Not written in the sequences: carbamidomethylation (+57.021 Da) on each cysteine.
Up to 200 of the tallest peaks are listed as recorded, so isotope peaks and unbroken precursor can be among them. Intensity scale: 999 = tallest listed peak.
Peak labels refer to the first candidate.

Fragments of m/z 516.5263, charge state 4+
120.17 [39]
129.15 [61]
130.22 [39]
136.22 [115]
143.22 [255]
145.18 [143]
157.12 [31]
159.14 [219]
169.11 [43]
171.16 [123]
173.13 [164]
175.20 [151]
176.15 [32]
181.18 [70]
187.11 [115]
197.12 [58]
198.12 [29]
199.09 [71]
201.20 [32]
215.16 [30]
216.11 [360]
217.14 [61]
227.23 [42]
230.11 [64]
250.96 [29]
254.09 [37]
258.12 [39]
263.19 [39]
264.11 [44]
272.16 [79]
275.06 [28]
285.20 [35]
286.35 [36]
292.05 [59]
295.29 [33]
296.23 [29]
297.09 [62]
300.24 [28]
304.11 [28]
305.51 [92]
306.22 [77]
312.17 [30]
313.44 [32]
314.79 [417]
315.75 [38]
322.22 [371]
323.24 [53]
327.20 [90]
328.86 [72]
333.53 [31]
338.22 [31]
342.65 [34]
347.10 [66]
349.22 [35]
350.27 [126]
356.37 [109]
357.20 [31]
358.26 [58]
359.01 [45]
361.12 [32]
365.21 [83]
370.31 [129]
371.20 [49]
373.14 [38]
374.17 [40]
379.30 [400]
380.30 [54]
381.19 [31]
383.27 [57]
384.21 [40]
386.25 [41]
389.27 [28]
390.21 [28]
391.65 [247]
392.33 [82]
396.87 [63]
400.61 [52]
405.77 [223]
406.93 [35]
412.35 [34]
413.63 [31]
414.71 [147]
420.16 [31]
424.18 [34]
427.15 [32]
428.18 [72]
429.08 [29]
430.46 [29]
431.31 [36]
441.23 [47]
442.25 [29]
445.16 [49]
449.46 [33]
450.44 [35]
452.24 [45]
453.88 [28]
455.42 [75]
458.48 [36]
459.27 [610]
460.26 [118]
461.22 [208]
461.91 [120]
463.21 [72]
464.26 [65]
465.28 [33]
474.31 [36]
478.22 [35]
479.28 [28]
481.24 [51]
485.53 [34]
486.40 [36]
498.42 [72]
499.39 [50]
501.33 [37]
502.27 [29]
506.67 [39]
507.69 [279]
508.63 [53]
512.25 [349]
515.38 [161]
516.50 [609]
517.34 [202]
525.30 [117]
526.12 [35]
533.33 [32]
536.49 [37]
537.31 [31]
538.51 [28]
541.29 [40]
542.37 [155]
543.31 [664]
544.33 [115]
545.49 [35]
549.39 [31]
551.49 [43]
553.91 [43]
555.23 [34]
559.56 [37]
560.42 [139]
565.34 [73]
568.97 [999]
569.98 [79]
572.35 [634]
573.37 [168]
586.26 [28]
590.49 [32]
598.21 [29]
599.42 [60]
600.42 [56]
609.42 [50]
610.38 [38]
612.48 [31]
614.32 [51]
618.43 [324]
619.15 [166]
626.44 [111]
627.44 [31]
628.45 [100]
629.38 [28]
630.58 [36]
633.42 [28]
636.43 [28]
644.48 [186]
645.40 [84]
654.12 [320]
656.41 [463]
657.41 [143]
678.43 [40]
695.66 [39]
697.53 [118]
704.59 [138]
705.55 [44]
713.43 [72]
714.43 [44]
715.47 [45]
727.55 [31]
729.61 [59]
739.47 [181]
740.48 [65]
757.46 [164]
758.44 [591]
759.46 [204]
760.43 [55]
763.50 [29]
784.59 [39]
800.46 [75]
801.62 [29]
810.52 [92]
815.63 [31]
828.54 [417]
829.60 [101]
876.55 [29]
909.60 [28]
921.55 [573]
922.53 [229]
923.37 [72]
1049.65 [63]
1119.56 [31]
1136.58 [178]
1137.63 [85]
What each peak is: 120.17: imm(F) | 136.22: imm(Y) | 143.22: a2 | 159.14: imm(W) | 171.16: b2 | 175.20: y1 | 322.22: y2 | 327.20: b3 | 379.30: b7++ | 405.77: b8-H2O++ | 414.71: b8++ | 459.27: y3 | 460.26: y3 M+1 | 507.69: b10++ or y12+++ | 512.25: p-H2O++++ | 525.30: b5-H2O or y7++ | 543.31: b5 | 544.33: b5 M+1 | 568.97: y8++ | 572.35: y4 | 573.37: y4 M+1 | 618.43: y9++ | 628.45: a6 | 644.48: b12-H2O++ | 654.12: y10++ | 656.41: b6 | 657.41: b6 M+1 | 704.59: y11++ | 739.47: b7-H2O | 740.48: b7-H2O M+1 | 757.46: b7 | 758.44: y5 | 759.46: y5 M+1 | 810.52: b8-H2O | 828.54: b8 | 829.60: b8 M+1 | 921.55: y6 | 922.53: y6 M+1 | 1049.65: y7 | 1136.58: y8 | 1137.63: y8 M+1
Likeliest peptide: GLRSELTAVSQYWLHFR (99%)
Error: +0.6 ppm | Protein match: Bacterioferritin (bfr, A0A1S1P7U4) | Species: Methylorubrum extorquens

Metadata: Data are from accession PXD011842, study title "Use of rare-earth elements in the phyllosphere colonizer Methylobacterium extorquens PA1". Organism: Methylorubrum extorquens PA1. Sample details: strain: PA1; material: bacterial cells. Enzymatic digestion was performed using trypsin. MS/MS on Orbitrap Fusion, fragmentation by HCD. Fragment tolerance: 0.5 m/z.